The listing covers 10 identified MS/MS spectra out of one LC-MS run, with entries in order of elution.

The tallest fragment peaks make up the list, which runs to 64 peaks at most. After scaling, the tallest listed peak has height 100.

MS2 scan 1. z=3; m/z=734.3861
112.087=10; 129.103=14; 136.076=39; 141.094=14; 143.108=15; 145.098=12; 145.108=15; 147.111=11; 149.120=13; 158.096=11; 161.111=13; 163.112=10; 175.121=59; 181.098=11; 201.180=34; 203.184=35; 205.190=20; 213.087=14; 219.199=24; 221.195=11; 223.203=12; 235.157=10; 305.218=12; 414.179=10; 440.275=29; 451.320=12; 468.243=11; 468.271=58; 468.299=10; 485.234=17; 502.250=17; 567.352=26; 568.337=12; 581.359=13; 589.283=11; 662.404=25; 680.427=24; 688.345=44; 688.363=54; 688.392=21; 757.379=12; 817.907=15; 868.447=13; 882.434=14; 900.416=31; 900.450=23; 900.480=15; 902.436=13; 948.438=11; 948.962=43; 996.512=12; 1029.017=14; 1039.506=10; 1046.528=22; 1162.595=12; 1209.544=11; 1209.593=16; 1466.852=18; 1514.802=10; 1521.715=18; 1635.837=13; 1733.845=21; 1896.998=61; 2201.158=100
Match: (+304.21)-YVLSSQYRPDVSPTER, probability 90%
Intensity explained: 39%; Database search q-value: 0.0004; Taxon: Felis catus
Annotation:
112.087=10 R-NH3 immonium; 129.103=14 n/a; 136.076=39 Y immonium; 141.094=14 n/a; 143.108=15 n/a; 145.098=12 n/a; 145.108=15 n/a; 147.111=11 n/a; 149.120=13 n/a; 158.096=11 y(1)-NH3; 161.111=13 n/a; 163.112=10 n/a; 175.121=59 y(1); 181.098=11 n/a; 201.180=34 n/a; 203.184=35 n/a; 205.190=20 n/a; 213.087=14 n/a; 219.199=24 n/a; 221.195=11 n/a; 223.203=12 n/a; 235.157=10 n/a; 305.218=12 n/a; 414.179=10 n/a; 440.275=29 a(1); 451.320=12 n/a; 468.243=11 n/a; 468.271=58 b(1); 468.299=10 n/a; 485.234=17 y(4)-NH3; 502.250=17 n/a; 567.352=26 b(2); 568.337=12 n/a; 581.359=13 n/a; 589.283=11 y(5); 662.404=25 n/a; 680.427=24 b(3); 688.345=44 n/a; 688.363=54 y(6); 688.392=21 n/a; 757.379=12 n/a; 817.907=15 y(14)++; 868.447=13 n/a; 882.434=14 y(8)-H2O; 900.416=31 n/a; 900.450=23 y(8); 900.480=15 n/a; 902.436=13 n/a; 948.438=11 n/a; 948.962=43 n/a; 996.512=12 n/a; 1029.017=14 n/a; 1039.506=10 y(9)-NH3; 1046.528=22 n/a; 1162.595=12 n/a; 1209.544=11 n/a; 1209.593=16 n/a; 1466.852=18 n/a; 1514.802=10 n/a; 1521.715=18 y(13); 1635.837=13 n/a; 1733.845=21 n/a; 1896.998=61 n/a; 2201.158=100 parent

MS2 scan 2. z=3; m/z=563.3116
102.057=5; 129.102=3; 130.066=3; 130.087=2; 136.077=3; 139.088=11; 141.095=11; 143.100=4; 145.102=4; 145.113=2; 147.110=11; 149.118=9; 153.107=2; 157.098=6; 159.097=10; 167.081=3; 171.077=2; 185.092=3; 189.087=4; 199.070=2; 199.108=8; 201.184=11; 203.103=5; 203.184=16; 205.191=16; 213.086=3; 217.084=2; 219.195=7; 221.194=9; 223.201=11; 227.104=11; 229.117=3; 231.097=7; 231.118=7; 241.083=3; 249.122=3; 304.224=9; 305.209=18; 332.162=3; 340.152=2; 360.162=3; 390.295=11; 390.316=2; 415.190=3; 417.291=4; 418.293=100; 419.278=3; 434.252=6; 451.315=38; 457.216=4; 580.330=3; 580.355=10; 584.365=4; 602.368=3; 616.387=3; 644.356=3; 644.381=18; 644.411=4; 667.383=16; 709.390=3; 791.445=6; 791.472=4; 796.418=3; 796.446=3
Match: (+304.21)-LPEFTESEK(+304.21), probability 99%
Intensity explained: 43%; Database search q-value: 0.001; Taxon: Felis catus
Annotation:
102.057=5 n/a; 129.102=3 n/a; 130.066=3 n/a; 130.087=2 n/a; 136.077=3 n/a; 139.088=11 n/a; 141.095=11 n/a; 143.100=4 n/a; 145.102=4 n/a; 145.113=2 n/a; 147.110=11 n/a; 149.118=9 n/a; 153.107=2 n/a; 157.098=6 n/a; 159.097=10 n/a; 167.081=3 n/a; 171.077=2 n/a; 185.092=3 n/a; 189.087=4 n/a; 199.070=2 n/a; 199.108=8 n/a; 201.184=11 n/a; 203.103=5 n/a; 203.184=16 n/a; 205.191=16 n/a; 213.086=3 n/a; 217.084=2 n/a; 219.195=7 n/a; 221.194=9 n/a; 223.201=11 n/a; 227.104=11 n/a; 229.117=3 n/a; 231.097=7 n/a; 231.118=7 n/a; 241.083=3 n/a; 249.122=3 n/a; 304.224=9 n/a; 305.209=18 tag ion; 332.162=3 n/a; 340.152=2 n/a; 360.162=3 n/a; 390.295=11 a(1); 390.316=2 n/a; 415.190=3 n/a; 417.291=4 n/a; 418.293=100 b(1); 419.278=3 n/a; 434.252=6 n/a; 451.315=38 y(1); 457.216=4 n/a; 580.330=3 n/a; 580.355=10 y(2); 584.365=4 n/a; 602.368=3 n/a; 616.387=3 a(3); 644.356=3 n/a; 644.381=18 b(3); 644.411=4 n/a; 667.383=16 y(3); 709.390=3 n/a; 791.445=6 n/a; 791.472=4 b(4); 796.418=3 n/a; 796.446=3 y(4)

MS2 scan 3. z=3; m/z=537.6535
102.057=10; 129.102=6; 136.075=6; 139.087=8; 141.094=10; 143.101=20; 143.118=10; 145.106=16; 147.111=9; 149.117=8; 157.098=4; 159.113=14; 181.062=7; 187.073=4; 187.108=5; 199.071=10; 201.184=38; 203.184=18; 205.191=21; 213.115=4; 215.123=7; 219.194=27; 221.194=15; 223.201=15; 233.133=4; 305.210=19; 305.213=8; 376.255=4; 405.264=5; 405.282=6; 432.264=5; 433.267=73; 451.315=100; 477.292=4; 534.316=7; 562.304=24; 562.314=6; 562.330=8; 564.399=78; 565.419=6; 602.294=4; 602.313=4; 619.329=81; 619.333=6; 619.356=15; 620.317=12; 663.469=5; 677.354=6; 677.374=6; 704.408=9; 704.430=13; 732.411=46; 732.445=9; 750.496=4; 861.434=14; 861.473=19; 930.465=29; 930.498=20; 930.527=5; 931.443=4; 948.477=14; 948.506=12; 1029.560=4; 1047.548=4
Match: (+304.21)-QEGLESVLK(+304.21), probability 99%
Intensity explained: 42%; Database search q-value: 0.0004; Taxon: Felis catus
Annotation:
102.057=10 n/a; 129.102=6 n/a; 136.075=6 n/a; 139.087=8 n/a; 141.094=10 n/a; 143.101=20 n/a; 143.118=10 n/a; 145.106=16 n/a; 147.111=9 n/a; 149.117=8 n/a; 157.098=4 n/a; 159.113=14 n/a; 181.062=7 n/a; 187.073=4 n/a; 187.108=5 n/a; 199.071=10 n/a; 201.184=38 n/a; 203.184=18 n/a; 205.191=21 n/a; 213.115=4 n/a; 215.123=7 n/a; 219.194=27 n/a; 221.194=15 n/a; 223.201=15 n/a; 233.133=4 n/a; 305.210=19 tag ion; 305.213=8 n/a; 376.255=4 n/a; 405.264=5 n/a; 405.282=6 a(1); 432.264=5 n/a; 433.267=73 b(1); 451.315=100 y(1); 477.292=4 n/a; 534.316=7 a(2); 562.304=24 n/a; 562.314=6 b(2); 562.330=8 n/a; 564.399=78 y(2); 565.419=6 n/a; 602.294=4 n/a; 602.313=4 b(3)-NH3; 619.329=81 n/a; 619.333=6 b(3); 619.356=15 n/a; 620.317=12 n/a; 663.469=5 y(3); 677.354=6 n/a; 677.374=6 n/a; 704.408=9 n/a; 704.430=13 n/a; 732.411=46 b(4); 732.445=9 n/a; 750.496=4 y(4); 861.434=14 n/a; 861.473=19 b(5); 930.465=29 b(6)-H2O; 930.498=20 n/a; 930.527=5 n/a; 931.443=4 n/a; 948.477=14 n/a; 948.506=12 b(6); 1029.560=4 b(7)-H2O; 1047.548=4 b(7)

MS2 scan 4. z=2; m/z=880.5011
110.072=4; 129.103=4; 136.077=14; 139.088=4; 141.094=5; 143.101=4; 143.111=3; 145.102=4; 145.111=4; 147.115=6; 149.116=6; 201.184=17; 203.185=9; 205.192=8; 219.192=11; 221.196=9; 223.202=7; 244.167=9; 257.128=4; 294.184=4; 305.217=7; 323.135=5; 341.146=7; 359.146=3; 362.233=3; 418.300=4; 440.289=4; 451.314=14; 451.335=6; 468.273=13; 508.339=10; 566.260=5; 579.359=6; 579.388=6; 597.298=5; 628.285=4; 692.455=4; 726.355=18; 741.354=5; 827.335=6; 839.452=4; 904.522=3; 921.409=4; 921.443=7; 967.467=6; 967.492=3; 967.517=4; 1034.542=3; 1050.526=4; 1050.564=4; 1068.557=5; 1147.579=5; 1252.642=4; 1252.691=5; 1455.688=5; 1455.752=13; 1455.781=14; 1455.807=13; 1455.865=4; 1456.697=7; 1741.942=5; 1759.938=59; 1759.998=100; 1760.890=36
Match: (+304.21)-YEELQTLAGK(+304.21), probability 99%
Intensity explained: 35%; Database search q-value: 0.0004; Taxon: Felis catus
Annotation:
110.072=4 n/a; 129.103=4 n/a; 136.077=14 Y immonium; 139.088=4 n/a; 141.094=5 n/a; 143.101=4 n/a; 143.111=3 n/a; 145.102=4 n/a; 145.111=4 n/a; 147.115=6 n/a; 149.116=6 n/a; 201.184=17 n/a; 203.185=9 n/a; 205.192=8 n/a; 219.192=11 n/a; 221.196=9 n/a; 223.202=7 n/a; 244.167=9 n/a; 257.128=4 n/a; 294.184=4 n/a; 305.217=7 n/a; 323.135=5 n/a; 341.146=7 n/a; 359.146=3 n/a; 362.233=3 n/a; 418.300=4 n/a; 440.289=4 a(1); 451.314=14 y(1); 451.335=6 n/a; 468.273=13 b(1); 508.339=10 y(2); 566.260=5 n/a; 579.359=6 n/a; 579.388=6 y(3); 597.298=5 n/a; 628.285=4 n/a; 692.455=4 y(4); 726.355=18 b(3); 741.354=5 n/a; 827.335=6 n/a; 839.452=4 b(4); 904.522=3 n/a; 921.409=4 n/a; 921.443=7 n/a; 967.467=6 n/a; 967.492=3 b(5); 967.517=4 n/a; 1034.542=3 n/a; 1050.526=4 b(6)-H2O; 1050.564=4 n/a; 1068.557=5 b(6); 1147.579=5 n/a; 1252.642=4 n/a; 1252.691=5 b(8); 1455.688=5 n/a; 1455.752=13 n/a; 1455.781=14 n/a; 1455.807=13 n/a; 1455.865=4 n/a; 1456.697=7 n/a; 1741.942=5 n/a; 1759.938=59 n/a; 1759.998=100 parent; 1760.890=36 n/a

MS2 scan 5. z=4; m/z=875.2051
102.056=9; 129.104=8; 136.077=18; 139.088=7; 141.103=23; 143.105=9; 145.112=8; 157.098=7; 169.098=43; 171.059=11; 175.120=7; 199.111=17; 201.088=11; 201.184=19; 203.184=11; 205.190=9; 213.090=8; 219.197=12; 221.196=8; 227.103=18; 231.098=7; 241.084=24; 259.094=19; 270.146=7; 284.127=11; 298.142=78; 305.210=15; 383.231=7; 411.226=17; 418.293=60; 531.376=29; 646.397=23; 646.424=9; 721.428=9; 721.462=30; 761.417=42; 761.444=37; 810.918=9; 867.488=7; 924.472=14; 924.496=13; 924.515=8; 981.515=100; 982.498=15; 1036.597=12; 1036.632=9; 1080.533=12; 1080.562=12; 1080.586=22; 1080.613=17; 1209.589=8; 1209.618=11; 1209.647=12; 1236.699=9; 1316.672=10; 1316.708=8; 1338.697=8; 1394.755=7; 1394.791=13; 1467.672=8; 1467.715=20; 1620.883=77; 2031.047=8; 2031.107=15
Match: (+304.21)-LIDDYGVEEEPAELPEGTSLTVDNK(+304.21)R, probability 99%
Intensity explained: 59%; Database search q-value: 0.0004; Taxon: Felis catus
Annotation:
102.056=9 E immonium; 129.104=8 n/a; 136.077=18 Y immonium; 139.088=7 n/a; 141.103=23 internal PA-CO; 143.105=9 n/a; 145.112=8 n/a; 157.098=7 internal GV; 169.098=43 internal PA; 171.059=11 n/a; 175.120=7 y(1); 199.111=17 n/a; 201.088=11 internal AE; 201.184=19 n/a; 203.184=11 n/a; 205.190=9 n/a; 213.090=8 n/a; 219.197=12 n/a; 221.196=8 n/a; 227.103=18 internal EP; 231.098=7 internal EE-CO; 241.084=24 n/a; 259.094=19 internal EE; 270.146=7 n/a; 284.127=11 n/a; 298.142=78 n/a; 305.210=15 tag ion; 383.231=7 n/a; 411.226=17 internal PAEL; 418.293=60 b(1); 531.376=29 b(2); 646.397=23 b(3); 646.424=9 n/a; 721.428=9 n/a; 721.462=30 y(3); 761.417=42 n/a; 761.444=37 b(4); 810.918=9 n/a; 867.488=7 y(13)++; 924.472=14 n/a; 924.496=13 b(5); 924.515=8 n/a; 981.515=100 b(6); 982.498=15 n/a; 1036.597=12 y(6); 1036.632=9 n/a; 1080.533=12 n/a; 1080.562=12 n/a; 1080.586=22 b(7); 1080.613=17 n/a; 1209.589=8 n/a; 1209.618=11 b(8); 1209.647=12 n/a; 1236.699=9 y(8); 1316.672=10 n/a; 1316.708=8 n/a; 1338.697=8 b(9); 1394.755=7 n/a; 1394.791=13 y(10); 1467.672=8 n/a; 1467.715=20 b(10); 1620.883=77 y(12); 2031.047=8 n/a; 2031.107=15 y(16)

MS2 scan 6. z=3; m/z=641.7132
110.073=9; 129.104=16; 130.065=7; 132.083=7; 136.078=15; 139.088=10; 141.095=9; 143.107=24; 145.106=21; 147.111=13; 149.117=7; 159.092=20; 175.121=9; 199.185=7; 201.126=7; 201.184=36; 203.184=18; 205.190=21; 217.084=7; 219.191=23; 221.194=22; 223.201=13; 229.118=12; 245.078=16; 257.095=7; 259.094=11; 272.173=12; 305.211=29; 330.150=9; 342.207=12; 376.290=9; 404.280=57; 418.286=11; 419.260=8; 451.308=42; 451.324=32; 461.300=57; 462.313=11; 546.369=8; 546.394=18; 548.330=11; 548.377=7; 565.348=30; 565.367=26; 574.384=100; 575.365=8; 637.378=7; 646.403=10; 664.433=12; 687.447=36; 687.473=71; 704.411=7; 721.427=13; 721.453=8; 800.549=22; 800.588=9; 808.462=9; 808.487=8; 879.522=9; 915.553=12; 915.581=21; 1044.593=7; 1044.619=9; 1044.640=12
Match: (+304.21)-VGILLDEASGVNK(+304.21), probability 99%
Intensity explained: 48%; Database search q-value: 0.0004; Taxon: Felis catus
Annotation:
110.073=9 n/a; 129.104=16 n/a; 130.065=7 n/a; 132.083=7 n/a; 136.078=15 n/a; 139.088=10 n/a; 141.095=9 n/a; 143.107=24 n/a; 145.106=21 n/a; 147.111=13 n/a; 149.117=7 n/a; 159.092=20 n/a; 175.121=9 n/a; 199.185=7 n/a; 201.126=7 internal LD-CO; 201.184=36 n/a; 203.184=18 n/a; 205.190=21 n/a; 217.084=7 internal DE-CO; 219.191=23 n/a; 221.194=22 n/a; 223.201=13 n/a; 229.118=12 internal LD; 245.078=16 internal DE; 257.095=7 n/a; 259.094=11 n/a; 272.173=12 n/a; 305.211=29 tag ion; 330.150=9 n/a; 342.207=12 n/a; 376.290=9 a(1); 404.280=57 b(1); 418.286=11 n/a; 419.260=8 n/a; 451.308=42 n/a; 451.324=32 y(1); 461.300=57 b(2); 462.313=11 n/a; 546.369=8 n/a; 546.394=18 a(3); 548.330=11 y(2)-NH3; 548.377=7 n/a; 565.348=30 n/a; 565.367=26 y(2); 574.384=100 b(3); 575.365=8 n/a; 637.378=7 n/a; 646.403=10 n/a; 664.433=12 y(3); 687.447=36 n/a; 687.473=71 b(4); 704.411=7 y(4)-NH3; 721.427=13 n/a; 721.453=8 y(4); 800.549=22 b(5); 800.588=9 n/a; 808.462=9 n/a; 808.487=8 y(5); 879.522=9 y(6); 915.553=12 n/a; 915.581=21 b(6); 1044.593=7 n/a; 1044.619=9 b(7); 1044.640=12 n/a

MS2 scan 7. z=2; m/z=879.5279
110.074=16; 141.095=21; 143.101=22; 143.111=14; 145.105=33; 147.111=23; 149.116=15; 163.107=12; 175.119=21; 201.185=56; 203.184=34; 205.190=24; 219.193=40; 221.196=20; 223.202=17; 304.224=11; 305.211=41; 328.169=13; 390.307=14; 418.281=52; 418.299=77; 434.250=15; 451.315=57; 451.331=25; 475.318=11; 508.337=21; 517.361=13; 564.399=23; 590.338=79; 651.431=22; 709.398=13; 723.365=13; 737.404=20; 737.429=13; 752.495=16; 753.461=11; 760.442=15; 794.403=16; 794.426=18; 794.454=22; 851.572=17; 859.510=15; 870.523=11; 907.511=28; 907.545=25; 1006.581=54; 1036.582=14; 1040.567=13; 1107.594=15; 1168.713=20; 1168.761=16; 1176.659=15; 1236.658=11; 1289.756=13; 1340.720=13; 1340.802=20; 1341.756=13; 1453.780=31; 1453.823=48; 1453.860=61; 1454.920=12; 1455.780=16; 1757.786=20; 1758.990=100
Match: (+304.21)-IGDFGLVTSLK(+304.21), probability 99%
Intensity explained: 31%; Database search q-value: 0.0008; Taxon: Felis catus
Annotation:
110.074=16 n/a; 141.095=21 n/a; 143.101=22 n/a; 143.111=14 n/a; 145.105=33 n/a; 147.111=23 n/a; 149.116=15 n/a; 163.107=12 n/a; 175.119=21 n/a; 201.185=56 n/a; 203.184=34 n/a; 205.190=24 n/a; 219.193=40 n/a; 221.196=20 n/a; 223.202=17 n/a; 304.224=11 n/a; 305.211=41 tag ion; 328.169=13 n/a; 390.307=14 a(1); 418.281=52 n/a; 418.299=77 b(1); 434.250=15 n/a; 451.315=57 y(1); 451.331=25 n/a; 475.318=11 b(2); 508.337=21 n/a; 517.361=13 n/a; 564.399=23 y(2); 590.338=79 b(3); 651.431=22 y(3); 709.398=13 n/a; 723.365=13 n/a; 737.404=20 b(4); 737.429=13 n/a; 752.495=16 n/a; 753.461=11 n/a; 760.442=15 n/a; 794.403=16 n/a; 794.426=18 b(5); 794.454=22 n/a; 851.572=17 n/a; 859.510=15 n/a; 870.523=11 parent-H2O++; 907.511=28 b(6); 907.545=25 n/a; 1006.581=54 b(7); 1036.582=14 n/a; 1040.567=13 n/a; 1107.594=15 n/a; 1168.713=20 y(8); 1168.761=16 n/a; 1176.659=15 b(9)-H2O; 1236.658=11 n/a; 1289.756=13 b(10)-H2O; 1340.720=13 n/a; 1340.802=20 n/a; 1341.756=13 n/a; 1453.780=31 n/a; 1453.823=48 n/a; 1453.860=61 n/a; 1454.920=12 n/a; 1455.780=16 n/a; 1757.786=20 n/a; 1758.990=100 n/a

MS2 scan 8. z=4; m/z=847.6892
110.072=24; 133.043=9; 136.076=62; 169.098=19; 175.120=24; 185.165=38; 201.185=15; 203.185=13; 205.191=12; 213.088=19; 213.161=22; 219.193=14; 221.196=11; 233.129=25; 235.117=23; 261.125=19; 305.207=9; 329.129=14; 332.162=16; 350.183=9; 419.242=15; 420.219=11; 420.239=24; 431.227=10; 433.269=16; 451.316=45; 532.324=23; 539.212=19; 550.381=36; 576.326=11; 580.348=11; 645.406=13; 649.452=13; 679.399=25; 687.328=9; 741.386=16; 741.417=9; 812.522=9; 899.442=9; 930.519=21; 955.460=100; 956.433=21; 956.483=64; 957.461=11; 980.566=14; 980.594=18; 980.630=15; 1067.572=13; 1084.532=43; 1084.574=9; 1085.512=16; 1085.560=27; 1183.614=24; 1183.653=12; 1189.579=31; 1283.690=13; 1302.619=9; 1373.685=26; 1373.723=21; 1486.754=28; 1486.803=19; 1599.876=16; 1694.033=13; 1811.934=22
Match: (+304.21)-DGVTYDPHLALIPDMAAYC(+57.02)PAYVVK(+304.21), probability 99%
Intensity explained: 38%; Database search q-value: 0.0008; Taxon: Felis catus
Annotation:
110.072=24 H immonium; 133.043=9 C(cam) immonium; 136.076=62 Y immonium; 169.098=19 n/a; 175.120=24 n/a; 185.165=38 n/a; 201.185=15 n/a; 203.185=13 n/a; 205.191=12 n/a; 213.088=19 n/a; 213.161=22 n/a; 219.193=14 n/a; 221.196=11 n/a; 233.129=25 n/a; 235.117=23 n/a; 261.125=19 n/a; 305.207=9 n/a; 329.129=14 n/a; 332.162=16 n/a; 350.183=9 n/a; 419.242=15 n/a; 420.219=11 n/a; 420.239=24 b(1); 431.227=10 internal PAYV; 433.269=16 n/a; 451.316=45 y(1); 532.324=23 internal PHLAL; 539.212=19 n/a; 550.381=36 y(2); 576.326=11 b(3); 580.348=11 n/a; 645.406=13 internal PHLALI; 649.452=13 y(3); 679.399=25 n/a; 687.328=9 n/a; 741.386=16 n/a; 741.417=9 n/a; 812.522=9 y(4); 899.442=9 n/a; 930.519=21 n/a; 955.460=100 b(6); 956.433=21 n/a; 956.483=64 n/a; 957.461=11 n/a; 980.566=14 n/a; 980.594=18 y(6); 980.630=15 n/a; 1067.572=13 n/a; 1084.532=43 n/a; 1084.574=9 n/a; 1085.512=16 n/a; 1085.560=27 n/a; 1183.614=24 n/a; 1183.653=12 n/a; 1189.579=31 b(8); 1283.690=13 n/a; 1302.619=9 n/a; 1373.685=26 b(10); 1373.723=21 n/a; 1486.754=28 n/a; 1486.803=19 b(11); 1599.876=16 b(12); 1694.033=13 n/a; 1811.934=22 b(14)

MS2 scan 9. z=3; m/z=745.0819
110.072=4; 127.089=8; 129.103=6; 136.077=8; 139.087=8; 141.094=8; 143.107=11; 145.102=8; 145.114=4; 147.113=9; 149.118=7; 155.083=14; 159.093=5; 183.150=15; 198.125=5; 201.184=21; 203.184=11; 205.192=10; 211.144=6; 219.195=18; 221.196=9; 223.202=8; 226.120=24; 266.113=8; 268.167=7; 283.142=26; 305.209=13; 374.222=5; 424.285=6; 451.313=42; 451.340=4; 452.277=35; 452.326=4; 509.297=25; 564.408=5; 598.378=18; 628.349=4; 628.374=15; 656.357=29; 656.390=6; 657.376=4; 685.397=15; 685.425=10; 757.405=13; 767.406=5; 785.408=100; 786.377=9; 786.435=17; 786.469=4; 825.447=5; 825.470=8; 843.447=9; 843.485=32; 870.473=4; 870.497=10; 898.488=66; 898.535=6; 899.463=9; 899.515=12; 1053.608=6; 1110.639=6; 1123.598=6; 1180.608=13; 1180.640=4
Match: (+304.21)-FGFELPQGPLGTSFK(+304.21), probability 99%
Intensity explained: 52%; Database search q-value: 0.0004; Taxon: Felis catus
Annotation:
110.072=4 n/a; 127.089=8 n/a; 129.103=6 n/a; 136.077=8 n/a; 139.087=8 n/a; 141.094=8 n/a; 143.107=11 n/a; 145.102=8 n/a; 145.114=4 n/a; 147.113=9 n/a; 149.118=7 n/a; 155.083=14 n/a; 159.093=5 n/a; 183.150=15 n/a; 198.125=5 n/a; 201.184=21 n/a; 203.184=11 n/a; 205.192=10 n/a; 211.144=6 internal LP; 219.195=18 n/a; 221.196=9 n/a; 223.202=8 n/a; 226.120=24 n/a; 266.113=8 n/a; 268.167=7 n/a; 283.142=26 n/a; 305.209=13 tag ion; 374.222=5 n/a; 424.285=6 a(1); 451.313=42 y(1); 451.340=4 n/a; 452.277=35 b(1); 452.326=4 n/a; 509.297=25 b(2); 564.408=5 n/a; 598.378=18 y(2); 628.349=4 n/a; 628.374=15 a(3); 656.357=29 b(3); 656.390=6 n/a; 657.376=4 n/a; 685.397=15 n/a; 685.425=10 y(3); 757.405=13 n/a; 767.406=5 b(4)-H2O; 785.408=100 b(4); 786.377=9 n/a; 786.435=17 n/a; 786.469=4 y(4); 825.447=5 n/a; 825.470=8 y(5)-H2O; 843.447=9 n/a; 843.485=32 y(5); 870.473=4 n/a; 870.497=10 a(5); 898.488=66 b(5); 898.535=6 n/a; 899.463=9 n/a; 899.515=12 n/a; 1053.608=6 y(7); 1110.639=6 y(8); 1123.598=6 b(7); 1180.608=13 n/a; 1180.640=4 b(8)

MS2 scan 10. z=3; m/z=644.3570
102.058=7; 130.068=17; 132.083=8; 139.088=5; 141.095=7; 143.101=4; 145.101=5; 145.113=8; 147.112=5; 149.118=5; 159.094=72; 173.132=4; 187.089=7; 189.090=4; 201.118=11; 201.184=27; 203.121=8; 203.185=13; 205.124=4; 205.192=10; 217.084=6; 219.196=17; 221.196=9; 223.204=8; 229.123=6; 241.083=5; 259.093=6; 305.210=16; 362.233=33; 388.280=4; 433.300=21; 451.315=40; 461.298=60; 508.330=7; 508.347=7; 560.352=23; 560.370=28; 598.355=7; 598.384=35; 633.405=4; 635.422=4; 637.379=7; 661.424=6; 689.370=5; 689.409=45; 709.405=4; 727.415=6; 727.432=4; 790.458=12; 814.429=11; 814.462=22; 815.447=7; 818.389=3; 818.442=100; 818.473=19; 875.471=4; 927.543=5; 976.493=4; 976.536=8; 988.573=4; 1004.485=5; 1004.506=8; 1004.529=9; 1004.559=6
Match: (+304.21)-GVVEEWLSEFK(+304.21), probability 99%
Intensity explained: 59%; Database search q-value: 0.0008; Taxon: Felis catus
Annotation:
102.058=7 n/a; 130.068=17 n/a; 132.083=8 n/a; 139.088=5 n/a; 141.095=7 n/a; 143.101=4 n/a; 145.101=5 n/a; 145.113=8 n/a; 147.112=5 n/a; 149.118=5 n/a; 159.094=72 W immonium; 173.132=4 n/a; 187.089=7 n/a; 189.090=4 n/a; 201.118=11 n/a; 201.184=27 n/a; 203.121=8 n/a; 203.185=13 n/a; 205.124=4 n/a; 205.192=10 n/a; 217.084=6 n/a; 219.196=17 n/a; 221.196=9 n/a; 223.204=8 n/a; 229.123=6 n/a; 241.083=5 n/a; 259.093=6 internal EE; 305.210=16 tag ion; 362.233=33 b(1); 388.280=4 n/a; 433.300=21 a(2); 451.315=40 y(1); 461.298=60 b(2); 508.330=7 n/a; 508.347=7 n/a; 560.352=23 n/a; 560.370=28 b(3); 598.355=7 n/a; 598.384=35 y(2); 633.405=4 n/a; 635.422=4 n/a; 637.379=7 n/a; 661.424=6 n/a; 689.370=5 n/a; 689.409=45 b(4); 709.405=4 y(3)-H2O; 727.415=6 n/a; 727.432=4 y(3); 790.458=12 a(5); 814.429=11 n/a; 814.462=22 y(4); 815.447=7 n/a; 818.389=3 n/a; 818.442=100 b(5); 818.473=19 n/a; 875.471=4 n/a; 927.543=5 y(5); 976.493=4 n/a; 976.536=8 a(6); 988.573=4 n/a; 1004.485=5 n/a; 1004.506=8 n/a; 1004.529=9 b(6); 1004.559=6 n/a

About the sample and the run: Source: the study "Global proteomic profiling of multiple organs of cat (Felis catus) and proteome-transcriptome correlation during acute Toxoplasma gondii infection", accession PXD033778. Sample source (organism): Felis catus. Recorded for this sample: time: 7 days post-infection. Digestion of the proteins employed trypsin. These spectra were measured on TripleTOF 5600.